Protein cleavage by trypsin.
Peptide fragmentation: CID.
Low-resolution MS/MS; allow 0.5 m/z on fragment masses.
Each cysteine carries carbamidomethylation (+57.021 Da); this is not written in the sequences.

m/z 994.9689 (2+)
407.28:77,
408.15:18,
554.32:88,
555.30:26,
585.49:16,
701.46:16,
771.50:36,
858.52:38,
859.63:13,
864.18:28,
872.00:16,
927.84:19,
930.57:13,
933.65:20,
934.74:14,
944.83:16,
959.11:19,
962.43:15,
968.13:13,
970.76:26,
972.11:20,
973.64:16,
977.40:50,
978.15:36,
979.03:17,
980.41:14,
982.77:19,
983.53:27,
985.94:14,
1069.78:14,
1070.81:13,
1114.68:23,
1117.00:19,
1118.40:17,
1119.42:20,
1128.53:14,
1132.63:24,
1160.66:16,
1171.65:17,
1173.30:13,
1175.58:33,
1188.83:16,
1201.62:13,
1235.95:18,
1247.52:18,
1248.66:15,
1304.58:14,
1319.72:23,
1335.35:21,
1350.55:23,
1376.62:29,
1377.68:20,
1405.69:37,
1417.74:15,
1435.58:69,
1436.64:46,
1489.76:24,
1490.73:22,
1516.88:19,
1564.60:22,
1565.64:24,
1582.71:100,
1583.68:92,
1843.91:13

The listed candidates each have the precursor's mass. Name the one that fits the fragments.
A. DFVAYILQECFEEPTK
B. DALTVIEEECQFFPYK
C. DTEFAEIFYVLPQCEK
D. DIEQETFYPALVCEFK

Best fit: B
Counting the matched b and y ions gives 1 for A, 10 for B, 0 for C and 0 for D.

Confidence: 99%
Interpreted peaks:
ion	m/z
y3	407.28
y3 iso1	408.15
y4	554.32
y4 iso1	555.30
y5	701.46
parent-18^2	985.94
y8	1118.40
b10	1160.66
y9	1247.52
y9 iso1	1248.66
y10	1376.62
y10 iso1	1377.68
b12-18	1417.74
b12	1435.58
b12 iso1	1436.64
y11	1489.76
y11 iso1	1490.73
b13-17	1565.64
b13	1582.71
b13 iso1	1583.68